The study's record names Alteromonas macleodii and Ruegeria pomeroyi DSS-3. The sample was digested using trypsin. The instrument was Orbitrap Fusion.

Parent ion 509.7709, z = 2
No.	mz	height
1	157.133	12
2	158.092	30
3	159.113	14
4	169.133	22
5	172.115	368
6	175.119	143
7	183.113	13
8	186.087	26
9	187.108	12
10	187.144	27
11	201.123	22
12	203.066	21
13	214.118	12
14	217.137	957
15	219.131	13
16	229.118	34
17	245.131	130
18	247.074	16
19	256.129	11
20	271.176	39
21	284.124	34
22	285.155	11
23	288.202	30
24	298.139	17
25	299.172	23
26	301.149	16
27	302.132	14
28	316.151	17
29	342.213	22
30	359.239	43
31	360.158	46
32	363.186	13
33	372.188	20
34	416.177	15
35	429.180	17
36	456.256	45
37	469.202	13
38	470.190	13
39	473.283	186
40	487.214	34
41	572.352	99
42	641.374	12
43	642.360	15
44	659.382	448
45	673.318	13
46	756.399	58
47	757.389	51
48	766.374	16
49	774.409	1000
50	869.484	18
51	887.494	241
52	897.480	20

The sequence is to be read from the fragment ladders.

The neutral mass of the precursor (m/z 509.7709, 2+) is 1017.527 Da.

From the C-terminus, the y series, with water plus one proton (19.018) as its origin:
y1 175.119: +156.101 = R
y2 288.202: +113.083 = L/I
y3 359.239: +71.037 = A
y4 473.283: +114.044 = N
y5 572.352: +99.069 = V
y6 659.382: +87.030 = S
y7 774.409: +115.027 = D
y8 887.494: +113.085 = L/I
From the last y ion up to MH+: 131.04 = M

b fragments, read from the N-terminus, starting with one proton (1.007):
b2 245.131: +244.124 = a gap that could be F + P, or L/I + M
b3 360.158: +115.027 = D

Answer: the peptide is MLDSVNALR, with calculated mass 1017.528 Da. Note that the steps do not separate L from I.

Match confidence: 99%
Interpreted peaks: {"y1-NH3": 158.092, "int SV-CO": 159.113, "y1": 175.119, "int NA": 186.087, "int SV": 187.108, "int LD-CO": 201.123, "int DS": 203.066, "int VN": 214.118, "a2": 217.137, "int LD": 229.118, "b2": 245.131, "y2-NH3": 271.176, "int DSV-H2O": 284.124, "int VNA": 285.155, "y2": 288.202, "int LDS-H2O": 298.139, "int NAL": 299.172, "int SVN": 301.149, "int DSV": 302.132, "int LDS": 316.151, "y3-NH3": 342.213, "y3": 359.239, "b3": 360.158, "int SVNA": 372.188, "int DSVN": 416.177, "b4-H2O": 429.180, "y4-NH3": 456.256, "y4": 473.283, "y5": 572.352, "y6-H2O": 641.374, "y6-NH3": 642.360, "y6": 659.382, "y7-H2O": 756.399, "y7-NH3": 757.389, "y7": 774.409, "y8-H2O": 869.484, "y8": 887.494}